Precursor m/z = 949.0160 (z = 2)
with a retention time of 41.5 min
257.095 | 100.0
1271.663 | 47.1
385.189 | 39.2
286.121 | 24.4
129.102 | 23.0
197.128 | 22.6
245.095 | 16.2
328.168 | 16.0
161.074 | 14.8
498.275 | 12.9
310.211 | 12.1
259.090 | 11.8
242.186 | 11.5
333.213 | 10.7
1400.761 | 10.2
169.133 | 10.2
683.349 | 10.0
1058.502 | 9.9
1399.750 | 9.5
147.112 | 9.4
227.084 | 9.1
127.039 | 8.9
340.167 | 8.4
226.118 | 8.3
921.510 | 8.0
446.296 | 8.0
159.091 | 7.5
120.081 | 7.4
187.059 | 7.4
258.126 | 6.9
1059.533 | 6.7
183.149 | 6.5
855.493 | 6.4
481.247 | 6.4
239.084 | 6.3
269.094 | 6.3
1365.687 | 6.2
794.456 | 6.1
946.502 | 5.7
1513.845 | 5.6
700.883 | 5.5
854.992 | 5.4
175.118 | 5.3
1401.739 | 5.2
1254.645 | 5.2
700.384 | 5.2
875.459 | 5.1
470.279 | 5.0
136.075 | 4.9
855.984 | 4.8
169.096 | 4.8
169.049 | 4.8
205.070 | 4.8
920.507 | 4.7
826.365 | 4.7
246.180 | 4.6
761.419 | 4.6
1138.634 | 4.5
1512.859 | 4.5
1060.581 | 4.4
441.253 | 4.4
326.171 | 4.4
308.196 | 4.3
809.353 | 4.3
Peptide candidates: {"[Carbamidomethyl]-MPVIKPDIANWELSVK": "75%", "M[Carbamidomethyl]PVIKPDIANWELSVK": "10%"}
Source protein: Propionyl-CoA carboxylase alpha chain, mitochondrial (PCCA, P05165) | Taxon: Homo sapiens | Precursor neutral mass: 1896.017 Da
Peak labels for the first candidate:
  129.102 y1-H2O
  147.112 y1
  159.091 imm W
  161.074 a1
  246.180 y2
  258.126 a2
  286.121 b2
  310.211 internal PVI
  326.171 internal PDI
  333.213 y3
  385.189 b3
  446.296 y4
  470.279 a4
  498.275 b4
  700.384 y12^2
  700.883 y12^2 13C
  761.419 y6
  854.992 y15^2
  855.493 y15^2 13C
  875.459 y7
  946.502 y8
  1254.645 y11-NH3
  1271.663 y11
  1399.750 y12
  1400.761 y12 13C
  1512.859 y13

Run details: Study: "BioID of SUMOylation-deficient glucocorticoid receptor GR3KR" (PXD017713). The sample analysed here came from Homo sapiens. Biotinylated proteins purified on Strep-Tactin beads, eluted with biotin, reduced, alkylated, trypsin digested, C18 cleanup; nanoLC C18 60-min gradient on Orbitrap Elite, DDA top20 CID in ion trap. Conditions of this sample: strain: Flp-In 293 T-REx; material: cells; genotype: BirA*-GR3KR SUMOylation-deficient glucocorticoid receptor (K277,293,703R), tetracycline-inducible; treatment: dexamethasone; time: 6 h; extract: Strep-Tactin biotin pull-down. Proteins were subjected to digestion with trypsin. The measurements used LTQ Orbitrap Elite as the mass spectrometer and HCD for fragmentation.